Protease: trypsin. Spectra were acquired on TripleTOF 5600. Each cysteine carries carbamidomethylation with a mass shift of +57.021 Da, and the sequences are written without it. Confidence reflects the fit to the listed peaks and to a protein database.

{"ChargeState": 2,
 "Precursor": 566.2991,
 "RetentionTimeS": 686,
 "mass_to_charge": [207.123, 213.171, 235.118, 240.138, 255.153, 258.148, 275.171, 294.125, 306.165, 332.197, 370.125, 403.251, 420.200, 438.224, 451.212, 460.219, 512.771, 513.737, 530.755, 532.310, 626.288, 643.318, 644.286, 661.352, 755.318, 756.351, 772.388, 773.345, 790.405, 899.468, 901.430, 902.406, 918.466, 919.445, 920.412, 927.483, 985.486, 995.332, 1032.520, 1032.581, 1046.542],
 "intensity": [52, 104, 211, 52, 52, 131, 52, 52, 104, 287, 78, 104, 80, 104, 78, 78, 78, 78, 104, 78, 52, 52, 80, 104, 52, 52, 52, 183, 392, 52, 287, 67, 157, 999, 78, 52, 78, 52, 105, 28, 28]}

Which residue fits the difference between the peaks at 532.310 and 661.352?
The peaks are 129.042 apart, matching glutamate (E) with residue mass 129.043.

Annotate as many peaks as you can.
{"y2-NH3": 258.148, "y2": 275.171, "y7-H2O²⁺": 451.212, "y7²⁺": 460.219, "y4": 532.310, "y5": 661.352, "y6-H2O": 772.388, "y7-H2O": 901.430, "y7-NH3": 902.406, "y7": 919.445, "b8": 985.486, "y8": 1032.520}

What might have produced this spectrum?
#1 VIEEEEKQK (confidence 0.99)

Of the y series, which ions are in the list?
y2, y4, y5, y7 and y8.

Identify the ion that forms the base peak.
The annotation at m/z 919.445 is y7, which stands for the last 7 residues (EEEEKQK), charge 1+.

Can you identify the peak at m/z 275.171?
m/z 275.171 is y2: the last 2 residues (QK), charge 1+.

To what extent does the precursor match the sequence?
The error is +1.5 ppm, given a calculated m/z of 566.2982.